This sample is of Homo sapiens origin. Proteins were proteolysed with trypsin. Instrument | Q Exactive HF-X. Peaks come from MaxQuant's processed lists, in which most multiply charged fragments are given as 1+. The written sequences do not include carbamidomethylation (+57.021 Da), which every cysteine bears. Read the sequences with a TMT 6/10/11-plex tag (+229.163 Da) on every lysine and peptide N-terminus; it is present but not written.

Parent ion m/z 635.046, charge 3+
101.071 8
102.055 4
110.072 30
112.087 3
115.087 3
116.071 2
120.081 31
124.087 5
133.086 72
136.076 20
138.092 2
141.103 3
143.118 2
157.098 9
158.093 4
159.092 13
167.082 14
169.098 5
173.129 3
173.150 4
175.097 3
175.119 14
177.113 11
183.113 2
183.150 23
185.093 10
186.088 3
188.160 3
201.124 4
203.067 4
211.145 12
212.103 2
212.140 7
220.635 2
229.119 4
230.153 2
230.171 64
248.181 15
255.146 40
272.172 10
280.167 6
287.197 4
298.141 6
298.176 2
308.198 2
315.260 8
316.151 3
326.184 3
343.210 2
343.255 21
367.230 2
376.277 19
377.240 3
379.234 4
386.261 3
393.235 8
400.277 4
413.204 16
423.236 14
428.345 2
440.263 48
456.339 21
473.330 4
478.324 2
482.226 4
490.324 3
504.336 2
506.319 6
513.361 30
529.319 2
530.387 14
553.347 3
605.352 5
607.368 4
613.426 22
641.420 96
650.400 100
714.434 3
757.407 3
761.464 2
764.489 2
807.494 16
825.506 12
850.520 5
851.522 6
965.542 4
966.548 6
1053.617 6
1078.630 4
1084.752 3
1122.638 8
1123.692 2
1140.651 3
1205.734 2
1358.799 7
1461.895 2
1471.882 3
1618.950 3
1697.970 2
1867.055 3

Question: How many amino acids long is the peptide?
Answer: The peptide has 16 residues.

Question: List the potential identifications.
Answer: LLGQPSLDSLPIPAPR
Reliability: confident, 99%
Competing matches: none close

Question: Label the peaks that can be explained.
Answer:
mz,ion
101.071,Imm-Q
112.087,Imm-R-NH3
141.103,internal PA-CO
157.098,internal PS-CO
158.093,y(1)-NH3
167.082,internal PS-H2O
169.098,internal PA
173.129,internal SL-CO
175.119,y(1)
183.113,internal SL-H2O
183.150,internal LP-CO
185.093,internal PS
186.088,internal GQ
201.124,internal SL
203.067,internal DS
211.145,internal LP
220.635,y(4)^2
229.119,internal LD
230.171,cleaved tag
255.146,y(2)-NH3
272.172,y(2)
280.167,internal PSL-H2O
298.141,internal SLD-H2O
298.176,internal PSL
308.198,internal PIP
315.260,a(1)
316.151,internal SLD
326.184,y(3)-NH3
343.210,y(3)
343.255,b(1)
379.234,internal PIPA
413.204,internal PSLD
423.236,y(4)-NH3
428.345,a(2)
440.263,y(4)
456.339,b(2)
513.361,b(3)
553.347,y(5)
613.426,a(4)
641.420,b(4)
650.400,y(6)
807.494,b(6)-H2O
825.506,b(6)
850.520,y(8)
965.542,y(9)
1053.617,b(8)
1078.630,y(10)
1122.638,b(9)-H2O
1140.651,b(9)

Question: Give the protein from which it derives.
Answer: Probable ATP-dependent RNA helicase DDX28 (DDX28, Q9NUL7), residues 190 to 205.